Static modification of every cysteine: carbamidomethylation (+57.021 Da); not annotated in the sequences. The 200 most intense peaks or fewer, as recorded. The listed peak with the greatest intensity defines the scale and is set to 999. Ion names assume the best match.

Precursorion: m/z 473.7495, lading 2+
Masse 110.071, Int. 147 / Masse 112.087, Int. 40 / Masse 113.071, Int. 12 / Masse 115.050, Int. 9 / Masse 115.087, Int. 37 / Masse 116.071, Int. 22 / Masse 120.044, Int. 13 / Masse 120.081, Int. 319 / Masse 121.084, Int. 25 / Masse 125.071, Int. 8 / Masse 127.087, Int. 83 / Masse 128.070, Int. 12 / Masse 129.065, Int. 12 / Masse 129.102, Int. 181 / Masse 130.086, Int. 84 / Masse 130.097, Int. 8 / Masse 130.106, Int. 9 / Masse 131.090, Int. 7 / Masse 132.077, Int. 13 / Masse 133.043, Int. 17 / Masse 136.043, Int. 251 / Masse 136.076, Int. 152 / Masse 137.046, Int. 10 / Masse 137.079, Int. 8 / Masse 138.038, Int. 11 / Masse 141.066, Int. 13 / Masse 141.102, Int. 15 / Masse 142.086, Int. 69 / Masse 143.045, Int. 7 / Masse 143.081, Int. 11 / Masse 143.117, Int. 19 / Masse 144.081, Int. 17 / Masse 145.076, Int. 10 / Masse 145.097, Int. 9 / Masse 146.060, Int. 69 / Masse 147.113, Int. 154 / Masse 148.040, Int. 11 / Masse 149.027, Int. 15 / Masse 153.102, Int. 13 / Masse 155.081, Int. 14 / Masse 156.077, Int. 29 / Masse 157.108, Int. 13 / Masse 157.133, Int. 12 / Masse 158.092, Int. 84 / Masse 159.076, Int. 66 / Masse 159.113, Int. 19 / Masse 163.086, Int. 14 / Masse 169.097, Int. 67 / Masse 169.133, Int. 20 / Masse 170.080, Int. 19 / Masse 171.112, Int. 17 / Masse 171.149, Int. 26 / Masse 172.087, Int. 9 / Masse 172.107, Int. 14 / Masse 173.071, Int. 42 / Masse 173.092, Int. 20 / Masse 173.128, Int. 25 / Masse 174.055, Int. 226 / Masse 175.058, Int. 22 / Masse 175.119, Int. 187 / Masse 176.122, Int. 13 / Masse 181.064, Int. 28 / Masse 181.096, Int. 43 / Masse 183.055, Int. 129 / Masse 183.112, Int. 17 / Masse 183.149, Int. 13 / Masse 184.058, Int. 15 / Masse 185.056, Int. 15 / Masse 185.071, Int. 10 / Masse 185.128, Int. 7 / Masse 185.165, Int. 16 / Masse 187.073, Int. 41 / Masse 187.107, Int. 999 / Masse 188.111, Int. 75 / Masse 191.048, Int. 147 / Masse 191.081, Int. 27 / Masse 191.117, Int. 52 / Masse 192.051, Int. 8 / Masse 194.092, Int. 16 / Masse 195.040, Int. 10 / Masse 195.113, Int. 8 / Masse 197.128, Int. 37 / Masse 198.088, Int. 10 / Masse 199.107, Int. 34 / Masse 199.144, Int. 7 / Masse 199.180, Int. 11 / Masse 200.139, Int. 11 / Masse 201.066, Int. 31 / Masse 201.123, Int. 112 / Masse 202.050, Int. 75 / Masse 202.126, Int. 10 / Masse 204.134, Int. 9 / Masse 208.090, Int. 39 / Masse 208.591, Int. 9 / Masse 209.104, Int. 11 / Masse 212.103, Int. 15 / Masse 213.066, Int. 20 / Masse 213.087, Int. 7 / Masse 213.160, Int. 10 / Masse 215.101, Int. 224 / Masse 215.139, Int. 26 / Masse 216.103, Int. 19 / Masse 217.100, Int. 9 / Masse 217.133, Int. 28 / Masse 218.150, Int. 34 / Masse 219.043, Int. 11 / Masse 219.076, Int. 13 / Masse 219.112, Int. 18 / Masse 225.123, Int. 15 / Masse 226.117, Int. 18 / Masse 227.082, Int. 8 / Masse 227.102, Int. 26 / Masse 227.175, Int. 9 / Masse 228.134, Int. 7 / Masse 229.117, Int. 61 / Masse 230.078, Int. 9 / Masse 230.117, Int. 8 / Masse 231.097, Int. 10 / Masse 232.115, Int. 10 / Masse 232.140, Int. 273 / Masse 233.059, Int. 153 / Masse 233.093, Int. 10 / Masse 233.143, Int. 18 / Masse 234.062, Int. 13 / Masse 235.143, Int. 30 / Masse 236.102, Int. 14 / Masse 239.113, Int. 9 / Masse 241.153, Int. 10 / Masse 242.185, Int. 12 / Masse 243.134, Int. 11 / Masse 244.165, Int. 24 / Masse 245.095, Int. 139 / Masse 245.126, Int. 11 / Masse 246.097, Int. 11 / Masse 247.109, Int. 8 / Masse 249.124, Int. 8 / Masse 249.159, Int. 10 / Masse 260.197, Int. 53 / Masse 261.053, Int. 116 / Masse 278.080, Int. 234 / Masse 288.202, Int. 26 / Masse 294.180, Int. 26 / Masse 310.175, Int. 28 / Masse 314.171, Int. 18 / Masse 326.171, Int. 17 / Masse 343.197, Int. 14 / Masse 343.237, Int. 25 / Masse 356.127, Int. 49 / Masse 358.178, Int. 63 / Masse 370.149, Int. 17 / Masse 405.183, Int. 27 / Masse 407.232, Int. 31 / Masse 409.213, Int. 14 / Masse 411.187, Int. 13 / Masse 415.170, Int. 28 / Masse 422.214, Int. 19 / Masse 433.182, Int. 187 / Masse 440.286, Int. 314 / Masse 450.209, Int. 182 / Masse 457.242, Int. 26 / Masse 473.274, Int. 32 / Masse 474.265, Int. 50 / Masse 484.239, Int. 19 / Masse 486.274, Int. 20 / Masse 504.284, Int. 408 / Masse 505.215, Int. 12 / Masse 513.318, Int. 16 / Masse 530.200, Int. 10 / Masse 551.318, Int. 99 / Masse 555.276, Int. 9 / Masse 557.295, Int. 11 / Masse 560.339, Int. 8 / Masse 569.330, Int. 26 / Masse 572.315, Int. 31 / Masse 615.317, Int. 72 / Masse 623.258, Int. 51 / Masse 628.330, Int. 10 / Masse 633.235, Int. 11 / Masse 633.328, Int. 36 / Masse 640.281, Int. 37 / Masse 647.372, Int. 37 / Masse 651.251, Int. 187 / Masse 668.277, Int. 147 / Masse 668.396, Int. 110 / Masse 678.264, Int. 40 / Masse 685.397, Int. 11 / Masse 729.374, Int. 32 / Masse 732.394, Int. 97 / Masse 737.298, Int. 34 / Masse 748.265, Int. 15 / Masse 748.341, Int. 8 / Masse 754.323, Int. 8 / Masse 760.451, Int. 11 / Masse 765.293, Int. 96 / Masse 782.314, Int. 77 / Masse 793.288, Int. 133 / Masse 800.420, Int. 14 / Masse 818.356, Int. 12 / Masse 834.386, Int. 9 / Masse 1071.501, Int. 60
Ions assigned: y1 at 147.113, y2 at 260.197, y3 at 407.232, y4 at 504.284, y5 at 633.328, y6 at 732.394, b2 at 215.101, b3 at 314.171, y1-H2O at 129.102, y1-NH3 at 130.086, y2-H2O at 242.185, y4-CH4SO at 440.286, y4-H2O at 486.274, y5-CH4SO at 569.330, y5-H2O at 615.317, y6-CH4SO at 668.396, a2 at 187.107, internal VEP at 326.171, internal PM(+15.99)L at 358.178, y1-H2O iso1 at 130.106, y1-NH3 iso1 at 131.090, a2 iso1 at 188.111, b2 iso1 at 216.103
Assignment: DVVEPM(+15.99)LK (98%)
Modified residues: oxidation on M6
Bonds covered: 6 of 7
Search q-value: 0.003

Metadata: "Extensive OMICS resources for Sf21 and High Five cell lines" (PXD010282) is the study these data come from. Organisms in this study: Spodoptera frugiperda and Trichoplusia ni. Sample conditions: strain: Sf21; material: cells; extract: tryptic peptides, high pH reversed-phase prefractionated; method: MaxQuant Andromeda peak list, HCD FTMS. Proteolytic enzyme: trypsin. Fragments with a clear isotope pattern were recalculated as singly charged ions.